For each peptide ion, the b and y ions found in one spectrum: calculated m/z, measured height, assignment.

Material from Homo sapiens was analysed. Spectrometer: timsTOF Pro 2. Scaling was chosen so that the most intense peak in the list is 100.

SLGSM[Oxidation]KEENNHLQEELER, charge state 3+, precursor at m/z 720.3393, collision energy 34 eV
345.177: 77 b4;
417.246: 71 y3;
622.272: 100 b11^2;
675.331: 31 y5;
678.814: 66 b12^2;
770.355: 84 y12^2;
803.389: 79 y6;
916.473: 65 y7;
928.428: 54 b16^2;
979.947: 87 y16^2;
1106.478: 53 b10

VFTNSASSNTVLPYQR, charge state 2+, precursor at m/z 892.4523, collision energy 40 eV
462.235: 35 b4;
466.241: 26 y3;
549.267: 24 b5;
563.294: 100 y4;
620.304: 35 b6;
676.378: 67 y5;
707.336: 20 b7;
775.446: 18 y6;
876.494: 21 y7;
990.537: 17 y8;
1009.458: 21 b10;
1077.569: 30 y9;
1108.527: 15 b11;
1164.601: 22 y10;
1221.611: 7 b12;
1235.638: 13 y11;
1318.664: 27 b13;
1322.670: 26 y12;
1537.760: 22 y14

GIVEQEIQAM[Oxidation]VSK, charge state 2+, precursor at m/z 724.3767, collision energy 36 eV
270.181: 82 b3;
333.213: 29 y3;
399.224: 66 b4;
480.249: 37 y4;
551.286: 100 y5;
656.325: 43 b6;
679.344: 53 y6;
769.409: 43 b7;
921.471: 82 y8;
1049.530: 15 y9;
1115.540: 64 b10;
1178.572: 25 y10

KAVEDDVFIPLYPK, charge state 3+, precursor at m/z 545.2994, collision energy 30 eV
244.166: 45 y2;
407.229: 33 y3;
428.250: 52 b4;
520.313: 67 y4;
543.277: 42 b5;
617.366: 100 y5;
658.304: 71 b6;
730.450: 19 y6;
757.373: 25 b7;
877.518: 37 y7;
904.441: 30 b8

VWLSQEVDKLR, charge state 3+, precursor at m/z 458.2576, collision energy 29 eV
266.166: 54 y4^2;
286.155: 50 b2;
315.700: 41 y5^2;
416.298: 61 y3;
444.251: 42 y7^2;
487.767: 100 y8^2;
531.325: 48 y4;
544.309: 63 y9^2;
630.393: 41 y5;
637.349: 36 y10^2;
743.372: 18 b6;
759.436: 40 y6;
887.495: 44 y7;
974.527: 40 y8;
1087.611: 17 y9

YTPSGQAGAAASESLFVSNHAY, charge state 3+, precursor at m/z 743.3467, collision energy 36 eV
253.118: 25 y2;
265.118: 23 b2;
390.177: 50 y3;
419.198: 38 y7^2;
475.740: 18 y8^2;
504.220: 14 y4;
506.225: 14 b5;
519.256: 21 y9^2;
583.777: 27 y10^2;
591.252: 100 y5;
627.293: 17 y11^2;
634.283: 28 b6;
690.321: 69 y6;
698.331: 18 y13^2;
705.320: 28 b7;
762.342: 11 b8;
762.360: 23 y15^2;
797.878: 21 y16^2;
833.379: 51 b9;
837.389: 67 y7;
890.418: 21 y18^2;
904.416: 29 b10;
950.473: 25 y8;
975.453: 31 b11;
982.461: 24 y20^2;
1032.985: 30 y21^2;
1037.505: 17 y9;
1062.485: 13 b12;
1166.548: 19 y10;
1191.528: 17 b13;
1253.580: 14 y11;
1278.560: 25 b14;
1324.617: 11 y12;
1391.644: 14 b15;
1395.654: 7 y13

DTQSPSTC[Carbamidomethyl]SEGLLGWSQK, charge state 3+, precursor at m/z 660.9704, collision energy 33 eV
275.171: 72 y2;
345.140: 68 b3;
359.698: 65 y6^2;
362.203: 52 y3;
432.173: 80 b4;
548.283: 100 y4;
605.304: 68 y5;
616.257: 28 b6;
717.305: 41 b7;
718.388: 28 y6;
775.369: 53 y14^2;
818.885: 77 y15^2;
882.915: 51 y16^2;
888.494: 67 y8;
1017.536: 26 y9;
1150.432: 37 b11

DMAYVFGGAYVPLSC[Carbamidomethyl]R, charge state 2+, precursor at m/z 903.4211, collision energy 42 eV
247.075: 49 b2;
318.112: 100 b3;
422.182: 44 y3;
481.175: 93 b4;
580.244: 38 b5;
632.318: 61 y5;
727.312: 47 b6;
731.387: 43 y6;
894.450: 37 y7;
912.392: 50 b9;
1022.509: 66 y9;
1075.455: 45 b10;
1079.530: 51 y10;
1174.524: 81 b11;
1226.599: 37 y11;
1325.667: 28 y12

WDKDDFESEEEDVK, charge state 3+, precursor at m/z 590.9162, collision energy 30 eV
330.635: 94 b5^2;
361.208: 33 y3;
418.188: 18 y7^2;
468.690: 74 b7^2;
482.709: 54 y8^2;
490.251: 47 y4;
545.235: 54 b4;
556.243: 65 y9^2;
619.293: 100 y5;
660.262: 64 b5;
671.270: 36 y11^2;
735.318: 65 y12^2;
748.336: 48 y6;
763.284: 29 b12^2;
792.831: 46 y13^2;
807.331: 30 b6;
835.368: 84 y7;
936.373: 55 b7;
964.411: 14 y8;
1341.533: 31 y11